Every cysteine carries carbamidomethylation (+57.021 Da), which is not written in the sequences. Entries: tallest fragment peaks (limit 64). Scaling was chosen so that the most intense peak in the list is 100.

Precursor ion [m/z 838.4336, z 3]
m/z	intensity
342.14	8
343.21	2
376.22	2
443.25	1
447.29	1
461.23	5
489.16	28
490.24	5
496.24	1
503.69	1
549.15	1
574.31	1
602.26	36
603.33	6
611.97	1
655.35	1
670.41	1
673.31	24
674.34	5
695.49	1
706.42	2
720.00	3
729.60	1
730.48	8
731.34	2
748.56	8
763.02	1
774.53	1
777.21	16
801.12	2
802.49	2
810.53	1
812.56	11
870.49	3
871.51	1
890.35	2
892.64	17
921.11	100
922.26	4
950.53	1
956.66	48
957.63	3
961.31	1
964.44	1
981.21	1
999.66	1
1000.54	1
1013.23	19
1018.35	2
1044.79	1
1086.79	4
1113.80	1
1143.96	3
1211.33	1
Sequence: [+42.0106]-ALDFLAGCAGGVAGVIVGHPFDTVK (very strong, 99%)
Modified residues: acetylation on the N-terminus
Calculated monoisotopic mass: 2512.2784 Da
Mass error: +0.2 ppm
Precursor neutral mass: 2512.279 Da
Fragment matches: 921.11: y19^2 | 956.66: y20^2 | 602.26: b5 | 489.16: b4 | 673.31: b6 | 1013.23: y21^2 | 892.64: y18^2 | 777.21: y16^2 | 812.56: y17^2 | 342.14: b3 | 748.56: y15^2 | 730.48: b7 | 603.33: b5 M+1 | 490.24: b4 M+1 | 674.34: b6 M+1 | 461.23: a4 | 1086.79: y22^2 | 1143.96: y23^2 | 720.00: y14^2 | 1018.35: b10 | 890.35: b8 | 731.34: b7 M+1

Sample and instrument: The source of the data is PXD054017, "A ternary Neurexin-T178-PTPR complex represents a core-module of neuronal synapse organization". Organisms in this study: Mus musculus and Rattus norvegicus. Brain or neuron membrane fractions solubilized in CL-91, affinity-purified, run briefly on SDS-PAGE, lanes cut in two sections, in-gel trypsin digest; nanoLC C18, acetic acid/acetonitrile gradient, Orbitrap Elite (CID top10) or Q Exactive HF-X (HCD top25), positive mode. Sample conditions: material: brain membrane fraction; treatment: affinity purification with anti-NRX1A; method: Orbitrap Elite, CID top10. Digestion protease: trypsin. MS2 resolution: low (0.5 m/z tolerance).